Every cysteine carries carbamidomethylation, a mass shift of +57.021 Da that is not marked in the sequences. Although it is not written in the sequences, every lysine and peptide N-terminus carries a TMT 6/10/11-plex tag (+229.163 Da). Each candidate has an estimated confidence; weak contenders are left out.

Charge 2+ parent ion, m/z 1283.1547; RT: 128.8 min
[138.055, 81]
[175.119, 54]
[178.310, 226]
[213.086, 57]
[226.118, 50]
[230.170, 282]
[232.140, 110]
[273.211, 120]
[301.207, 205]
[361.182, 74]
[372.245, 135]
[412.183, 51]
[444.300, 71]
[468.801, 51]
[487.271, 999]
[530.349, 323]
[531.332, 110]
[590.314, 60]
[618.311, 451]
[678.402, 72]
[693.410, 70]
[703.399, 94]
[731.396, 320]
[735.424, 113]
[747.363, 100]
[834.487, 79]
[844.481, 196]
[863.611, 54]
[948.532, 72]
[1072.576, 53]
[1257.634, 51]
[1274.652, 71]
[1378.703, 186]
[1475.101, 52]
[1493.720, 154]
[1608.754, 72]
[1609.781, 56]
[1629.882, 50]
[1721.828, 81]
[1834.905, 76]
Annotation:
ion	m/z
y1	175.119
intact tag	230.170
y2	232.140
a1	273.211
b1	301.207
y3	361.182
b2	372.245
b3	487.271
a4	590.314
b4	618.311
a5	703.399
b5	731.396
y7	747.363
b6	844.481
prec-NH3++	1274.652
y13	1378.703
y14	1493.720
y15	1608.754
y16	1721.828
y17	1834.905
Best candidate: AADMILLDDNFASIVTGVEEGR, firm
Modifications: only the fixed ones
Formula: C108[13C]4H182N27[15N]O38S
Monoisotopic mass: 2564.2995 Da
Share of listed intensity explained: 69%
Bond coverage: 13 of 21
Peptide ends: one end was not made by the enzyme

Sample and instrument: Species sampled: Mus musculus. The sample: material: jejunal tissue. Cleaved with trypsin. Instrument used: Orbitrap Fusion Lumos. Fragmentation used: HCD.